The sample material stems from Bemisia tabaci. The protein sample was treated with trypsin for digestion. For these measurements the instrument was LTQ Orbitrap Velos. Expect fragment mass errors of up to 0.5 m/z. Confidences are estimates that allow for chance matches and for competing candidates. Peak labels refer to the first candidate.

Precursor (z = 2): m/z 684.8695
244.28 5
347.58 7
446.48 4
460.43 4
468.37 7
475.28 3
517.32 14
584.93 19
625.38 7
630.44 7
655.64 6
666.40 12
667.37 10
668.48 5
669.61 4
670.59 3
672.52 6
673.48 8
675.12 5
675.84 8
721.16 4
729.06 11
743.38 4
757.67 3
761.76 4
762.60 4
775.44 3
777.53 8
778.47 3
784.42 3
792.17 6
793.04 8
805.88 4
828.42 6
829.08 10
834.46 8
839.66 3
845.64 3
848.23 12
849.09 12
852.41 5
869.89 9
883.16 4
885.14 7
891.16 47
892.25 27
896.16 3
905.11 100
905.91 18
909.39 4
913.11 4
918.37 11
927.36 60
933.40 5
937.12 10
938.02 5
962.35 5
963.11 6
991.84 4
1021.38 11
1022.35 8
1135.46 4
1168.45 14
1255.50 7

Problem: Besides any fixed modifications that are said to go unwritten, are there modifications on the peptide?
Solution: No, none to report.

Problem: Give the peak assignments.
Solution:
- y5+, 517.32
- y6+, 630.44
- y7+, 777.53
- y9+, 1021.38
- y10+, 1168.45
- y10++, 584.93
- y11+, 1255.50
- b7+, 852.41
- b8+, 909.39
- b10+, 1135.46
- b6-H2O+, 721.16
- b8-H2O+, 891.16
- parent-H2O++, 675.84
- y7+ isotope, 778.47

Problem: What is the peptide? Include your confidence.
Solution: ISFEDFLGILSK, highly likely, 90%

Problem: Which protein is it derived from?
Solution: EF-hand domain-containing protein (BEMITA_LOCUS13982, A0A9P0AQK3), residues 86 to 97.

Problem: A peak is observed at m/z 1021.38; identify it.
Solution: mz=1021.38; ion=y9+; description=the last 9 residues (EDFLGILSK), charge 1+

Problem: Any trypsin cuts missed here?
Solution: The peptide contains none.

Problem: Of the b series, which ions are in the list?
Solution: b7, b8 and b10.